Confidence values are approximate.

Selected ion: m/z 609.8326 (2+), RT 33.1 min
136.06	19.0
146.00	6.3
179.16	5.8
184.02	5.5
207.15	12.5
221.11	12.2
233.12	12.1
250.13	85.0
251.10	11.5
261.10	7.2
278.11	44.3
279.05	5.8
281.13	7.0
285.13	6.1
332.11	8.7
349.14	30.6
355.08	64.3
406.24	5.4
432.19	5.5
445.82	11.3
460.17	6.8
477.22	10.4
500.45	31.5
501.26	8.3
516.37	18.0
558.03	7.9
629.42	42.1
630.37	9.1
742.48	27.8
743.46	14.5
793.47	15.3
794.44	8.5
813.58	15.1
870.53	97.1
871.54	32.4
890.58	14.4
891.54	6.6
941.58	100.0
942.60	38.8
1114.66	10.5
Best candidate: NYAGAIINLNR
How sure: confident, 99%
Formula: C53H87N17O16
Calculated mass: 1217.6517 Da
Mass error: -0.8 ppm
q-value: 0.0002
Species: Ruminiclostridium cellulolyticum
Residues whose order the peaks leave open: N1-Y2, N8-R11
Identified fragments:
- y9, 941.58
- y8, 870.53
- a2, 250.13
- b2, 278.11
- y5, 629.42
- y9 M+1, 942.60
- y8 M+1, 871.54
- b3, 349.14
- y6, 742.48
- imm(Y), 136.06
- y4, 516.37
- y7, 813.58
- y6 M+1, 743.46
- b5, 477.22
- y5 M+1, 630.37
- b3-NH3, 332.11
- b2-NH3, 261.10
- b5-NH3, 460.17
- b4, 406.24

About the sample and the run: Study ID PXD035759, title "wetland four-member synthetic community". Sample conditions: organism: Ruminiclostridium cellulolyticum + Desulfovibrio vulgaris + Methanospirillum hungatei + Methanosaeta concilii; strain: H10 + Hildenborough + JF-1 + GP6; material: cells (quad-culture cell pellet); medium: modified VM medium with 10 g/L cellulose. Cleaved with trypsin. Mass spectrometer LTQ Orbitrap Elite, fragmentation HCD. Fragment tolerance: 0.5 m/z.